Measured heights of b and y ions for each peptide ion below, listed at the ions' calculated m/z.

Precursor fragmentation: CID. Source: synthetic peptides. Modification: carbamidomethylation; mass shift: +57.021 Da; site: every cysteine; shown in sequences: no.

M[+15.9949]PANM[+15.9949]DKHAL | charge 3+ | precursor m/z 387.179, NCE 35
mass=132.102;height=89 (y1)
mass=203.139;height=104 (y2)
mass=234.650;height=57 (y4(2+))
mass=245.095;height=37 (b2)
mass=292.164;height=168 (y5(2+))
mass=316.133;height=32 (b3)
mass=340.198;height=114 (y3)
mass=422.703;height=147 (y7(2+))
mass=430.175;height=41 (b4)
mass=458.221;height=295 (y8(2+))
mass=468.293;height=48 (y4)
mass=479.199;height=255 (b8(2+))
mass=506.748;height=1000 (y9(2+))
mass=514.718;height=442 (b9(2+))
mass=583.320;height=15 (y5)
mass=692.238;height=19 (b6)
mass=730.355;height=3 (y6)
mass=820.333;height=11 (b7)

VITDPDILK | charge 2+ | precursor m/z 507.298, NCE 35
mass=147.113;height=1 (y1)
mass=213.160;height=227 (b2)
mass=260.197;height=7 (y2)
mass=293.184;height=1 (y5(2+))
mass=314.207;height=28 (b3)
mass=373.281;height=5 (y3)
mass=401.221;height=14 (y7(2+))
mass=429.234;height=35 (b4)
mass=457.763;height=21 (y8(2+))
mass=488.308;height=1 (y4)
mass=526.287;height=1 (b5)
mass=585.361;height=82 (y5)
mass=641.314;height=3 (b6)
mass=700.388;height=67 (y6)
mass=754.398;height=8 (b7)
mass=801.435;height=1000 (y7)
mass=867.482;height=9 (b8)
mass=914.519;height=13 (y8)

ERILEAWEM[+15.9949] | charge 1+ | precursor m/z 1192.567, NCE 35
mass=399.235;height=12 (b3)
mass=481.175;height=22 (y3)
mass=512.319;height=57 (b4)
mass=552.212;height=10 (y4)
mass=641.362;height=433 (b5)
mass=681.255;height=9 (y5)
mass=712.399;height=59 (b6)
mass=794.339;height=12 (y6)
mass=898.478;height=151 (b7)
mass=907.423;height=15 (y7)
mass=1027.521;height=1000 (b8)
mass=1063.524;height=378 (y8)

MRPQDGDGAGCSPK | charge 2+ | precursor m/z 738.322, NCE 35
mass=244.166;height=166 (y2)
mass=288.149;height=155 (b2)
mass=331.198;height=97 (y3)
mass=338.658;height=12 (y7(2+))
mass=385.202;height=12 (b3)
mass=396.171;height=28 (y8(2+))
mass=400.671;height=67 (b7(2+))
mass=429.182;height=25 (b8(2+))
mass=464.701;height=67 (b9(2+))
mass=491.228;height=10 (y4)
mass=513.260;height=95 (b4)
mass=546.225;height=148 (y11(2+))
mass=573.227;height=95 (b11(2+))
mass=594.751;height=115 (y12(2+))
mass=616.743;height=127 (b12(2+))
mass=628.287;height=1000 (b5)
mass=665.269;height=177 (b13(2+))
mass=672.802;height=66 (y13(2+))
mass=676.308;height=616 (y7)
mass=685.309;height=168 (b6)
mass=791.335;height=7 (y8)
mass=800.336;height=900 (b7)
mass=848.357;height=729 (y9)
mass=857.357;height=42 (b8)
mass=928.394;height=189 (b9)
mass=963.384;height=38 (y10)
mass=985.416;height=161 (b10)
mass=1091.442;height=11 (y11)
mass=1145.446;height=59 (b11)
mass=1188.495;height=355 (y12)
mass=1232.478;height=314 (b12)
mass=1329.531;height=53 (b13)

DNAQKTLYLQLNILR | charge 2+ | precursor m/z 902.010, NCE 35
mass=288.203;height=16 (y2)
mass=301.114;height=66 (b3)
mass=386.203;height=4 (b7(2+))
mass=401.287;height=34 (y3)
mass=429.173;height=69 (b4)
mass=435.282;height=2 (y7(2+))
mass=515.330;height=153 (y4)
mass=524.277;height=8 (b9(2+))
mass=557.268;height=44 (b5)
mass=573.356;height=3 (y9(2+))
mass=588.306;height=2 (b10(2+))
mass=628.414;height=174 (y5)
mass=644.848;height=3 (b11(2+))
mass=658.315;height=115 (b6)
mass=687.927;height=110 (y11(2+))
mass=751.956;height=48 (y12(2+))
mass=756.473;height=336 (y6)
mass=758.412;height=23 (b13(2+))
mass=771.400;height=129 (b7)
mass=787.475;height=152 (y13(2+))
mass=814.954;height=3 (b14(2+))
mass=844.496;height=667 (y14(2+))
mass=869.557;height=520 (y7)
mass=934.463;height=93 (b8)
mass=1032.620;height=730 (y8)
mass=1047.547;height=91 (b9)
mass=1145.704;height=508 (y9)
mass=1175.605;height=39 (b10)
mass=1246.752;height=1000 (y10)
mass=1288.690;height=64 (b11)
mass=1374.847;height=269 (y11)
mass=1402.733;height=30 (b12)
mass=1502.905;height=26 (y12)
mass=1515.817;height=39 (b13)
mass=1573.942;height=8 (y13)
mass=1628.901;height=65 (b14)

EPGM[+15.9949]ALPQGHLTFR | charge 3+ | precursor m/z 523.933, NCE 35
mass=175.119;height=1 (y1)
mass=212.121;height=1 (y3(2+))
mass=227.103;height=1 (b2)
mass=284.124;height=1 (b3)
mass=322.187;height=4 (y2)
mass=337.193;height=7 (y5(2+))
mass=365.703;height=25 (y6(2+))
mass=423.235;height=7 (y3)
mass=429.733;height=29 (y7(2+))
mass=431.159;height=3 (b4)
mass=478.259;height=1000 (y8(2+))
mass=517.740;height=216 (b10(2+))
mass=534.801;height=372 (y9(2+))
mass=536.319;height=14 (y4)
mass=570.320;height=555 (y10(2+))
mass=574.282;height=2 (b11(2+))
mass=615.281;height=3 (b6)
mass=643.837;height=7 (y11(2+))
mass=672.348;height=124 (y12(2+))
mass=673.378;height=17 (y5)
mass=712.333;height=1 (b7)
mass=720.874;height=1 (y13(2+))
mass=730.399;height=4 (y6)
mass=840.392;height=1 (b8)
mass=858.458;height=2 (y7)
mass=897.413;height=1 (b9)
mass=955.511;height=3 (y8)

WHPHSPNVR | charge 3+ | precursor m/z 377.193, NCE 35
mass=175.119;height=323 (y1)
mass=211.103;height=23 (b3(2+))
mass=243.145;height=300 (y4(2+))
mass=274.187;height=420 (y2)
mass=279.632;height=149 (b4(2+))
mass=286.661;height=260 (y5(2+))
mass=323.148;height=438 (b5(2+))
mass=324.146;height=672 (b2)
mass=355.191;height=516 (y6(2+))
mass=388.230;height=83 (y3)
mass=403.717;height=1000 (y7(2+))
mass=421.198;height=149 (b3)
mass=428.696;height=353 (b7(2+))
mass=472.246;height=342 (y8(2+))
mass=478.230;height=149 (b8(2+))
mass=485.283;height=463 (y4)
mass=558.257;height=100 (b4)
mass=572.315;height=135 (y5)
mass=645.289;height=31 (b5)
mass=709.374;height=37 (y6)
mass=856.385;height=5 (b7)

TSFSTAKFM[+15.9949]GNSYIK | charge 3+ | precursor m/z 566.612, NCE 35
mass=189.087;height=158 (b2)
mass=212.134;height=3 (y3(2+))
mass=260.197;height=8 (y2)
mass=336.155;height=39 (b3)
mass=341.182;height=12 (y6(2+))
mass=362.187;height=5 (b7(2+))
mass=414.700;height=15 (y7(2+))
mass=423.187;height=48 (b4)
mass=423.260;height=48 (y3)
mass=435.721;height=38 (b8(2+))
mass=488.234;height=81 (y8(2+))
mass=509.239;height=21 (b9(2+))
mass=510.292;height=19 (y4)
mass=524.235;height=33 (b5)
mass=537.750;height=21 (b10(2+))
mass=552.281;height=111 (y9(2+))
mass=587.800;height=294 (y10(2+))
mass=595.272;height=21 (b6)
mass=624.335;height=15 (y5)
mass=638.287;height=478 (b12(2+))
mass=638.324;height=478 (y11(2+))
mass=681.840;height=1000 (y12(2+))
mass=723.367;height=59 (b7)
mass=776.361;height=31 (b14(2+))
mass=798.890;height=225 (y14(2+))
mass=828.392;height=11 (y7)
mass=870.436;height=11 (b8)
mass=975.460;height=23 (y8)
mass=1017.471;height=2 (b9)
mass=1103.555;height=1 (y9)
mass=1438.631;height=1 (b13)